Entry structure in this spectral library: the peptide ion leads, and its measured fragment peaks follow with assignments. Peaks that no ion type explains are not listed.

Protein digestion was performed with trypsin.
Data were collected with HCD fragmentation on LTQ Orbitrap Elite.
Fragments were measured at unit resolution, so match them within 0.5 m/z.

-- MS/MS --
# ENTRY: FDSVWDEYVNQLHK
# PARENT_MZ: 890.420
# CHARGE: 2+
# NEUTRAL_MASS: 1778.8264
|Product m/z|Intensity [%]|annotation|
|:---|:---|:---|
|159.10|49|imm(W)|
|235.19|21|a2|
|263.12|68|b2|
|266.15|12|y2-H2O|
|284.20|55|y2|
|332.17|98|b3-H2O|
|350.13|77|b3|
|351.17|11|b3 13C|
|397.26|15|y3|
|421.26|17|a4|
|431.17|35|b4-H2O|
|449.15|12|b4|
|525.30|12|y4|
|635.35|11|b5|
|639.38|45|y5|
|738.44|34|y6|
|739.49|12|y6 13C|
|901.63|38|y7|
|902.60|11|y7 13C|
|1012.58|13|y8-H2O|
|1030.61|42|y8|
|1031.58|14|y8 13C|
|1145.66|64|y9|
|1146.62|31|y9 13C|
|1331.72|100|y10|
|1332.74|53|y10 13C|
Confidence in the match: almost certain

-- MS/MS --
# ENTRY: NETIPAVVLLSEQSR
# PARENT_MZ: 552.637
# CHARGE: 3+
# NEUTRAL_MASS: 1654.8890
|Product m/z|Intensity [%]|annotation|
|:---|:---|:---|
|175.12|4|y1|
|216.13|7|a2|
|226.13|6|b2-H2O|
|244.12|13|b2|
|262.16|6|y2|
|327.15|15|b3-H2O|
|345.18|8|b3|
|363.28|5|b7++|
|390.25|12|y3|
|412.94|13|b8++|
|440.26|20|b4-H2O|
|458.18|12|b4|
|459.24|4|b4 13C|
|469.46|4|b9++|
|519.29|20|y4|
|520.36|4|y4 13C|
|588.35|4|y5-H2O|
|600.03|5|y11++|
|606.33|100|y5|
|607.31|24|y5 13C|
|626.33|8|b6|
|701.39|4|y6-H2O|
|719.48|71|y6|
|720.44|24|y6 13C|
|725.42|25|b7|
|726.42|8|b7 13C|
|806.49|14|b8-H2O|
|824.50|17|b8|
|825.48|7|b8 13C|
|832.47|40|y7|
|833.47|15|y7 13C|
|919.57|3|b9-H2O|
|931.56|12|y8|
|932.56|6|y8 13C|
|937.62|3|b9|
|1030.60|3|y9|
Confidence in the match: almost certain

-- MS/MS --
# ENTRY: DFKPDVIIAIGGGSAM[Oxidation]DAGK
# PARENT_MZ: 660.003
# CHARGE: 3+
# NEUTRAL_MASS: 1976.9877
|Product m/z|Intensity [%]|annotation|
|:---|:---|:---|
|204.16|7|y2|
|275.18|6|y3|
|390.25|7|y4|
|408.30|19|b7++|
|433.79|6|y10++|
|465.00|53|b8++|
|490.33|11|y11++|
|500.51|28|b9++|
|537.20|8|y5|
|556.85|3|b10++|
|608.29|7|y6|
|688.42|7|y15++|
|695.35|6|y7|
|702.38|21|b6|
|752.36|13|y8|
|753.39|6|y8 13C|
|809.39|39|y9|
|810.41|18|y9 13C|
|815.51|77|b7|
|816.51|41|b7 13C|
|848.44|5|y10-H2O|
|866.42|100|y10|
|867.43|53|y10 13C|
|928.54|26|b8|
|929.55|17|b8 13C|
|979.54|17|y11|
|980.52|10|y11 13C|
|999.63|41|b9|
|1000.57|31|b9 13C|
|1050.52|9|y12|
|1051.53|4|y12 13C|
Confidence in the match: almost certain

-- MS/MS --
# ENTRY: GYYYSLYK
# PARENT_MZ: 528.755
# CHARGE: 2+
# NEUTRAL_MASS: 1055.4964
|Product m/z|Intensity [%]|annotation|
|:---|:---|:---|
|129.14|16|y1-H2O|
|136.07|100|imm(Y)|
|147.07|16|y1|
|193.11|97|a2|
|221.13|19|b2|
|310.20|20|y2|
|423.22|8|y3|
|510.37|28|y4|
|511.29|11|y4 13C|
|519.90|5|p-H2O++|
|673.34|38|y5|
|674.38|14|y5 13C|
|836.45|74|y6|
|837.44|32|y6 13C|
Confidence in the match: almost certain

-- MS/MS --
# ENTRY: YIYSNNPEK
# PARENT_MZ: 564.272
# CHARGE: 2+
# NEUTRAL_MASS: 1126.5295
|Product m/z|Intensity [%]|annotation|
|:---|:---|:---|
|129.06|7|y1-H2O|
|147.07|8|y1|
|249.12|100|a2|
|277.11|26|b2|
|373.22|17|y3|
|374.15|5|y3 13C|
|487.17|8|y4|
|555.10|19|p-H2O++|
|601.42|7|y5|
|688.35|22|y6|
|689.36|8|y6 13C|
|833.38|4|y7-H2O|
|851.39|98|y7|
Confidence in the match: almost certain